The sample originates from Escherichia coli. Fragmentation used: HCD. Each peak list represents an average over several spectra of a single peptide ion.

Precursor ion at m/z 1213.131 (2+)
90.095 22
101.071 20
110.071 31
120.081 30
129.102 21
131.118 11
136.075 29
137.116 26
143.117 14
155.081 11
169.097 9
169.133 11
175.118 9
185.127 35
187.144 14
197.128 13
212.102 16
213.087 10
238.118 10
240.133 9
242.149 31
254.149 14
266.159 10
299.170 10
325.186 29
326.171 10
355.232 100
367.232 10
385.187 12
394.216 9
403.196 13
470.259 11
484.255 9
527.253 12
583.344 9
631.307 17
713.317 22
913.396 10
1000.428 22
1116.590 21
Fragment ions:
Q immonium: 101.071
y1-H2O: 137.116
b2: 242.149
y2-NH3: 266.159
b3-H2O: 325.186
b3-NH3: 326.171
y3-H2O: 394.216
y4: 527.253
y6: 713.317
y8: 913.396
y9: 1000.428
Best hit: LQTLGLTQGTVVTISAEGEDEQK(+8.01) (toss-up)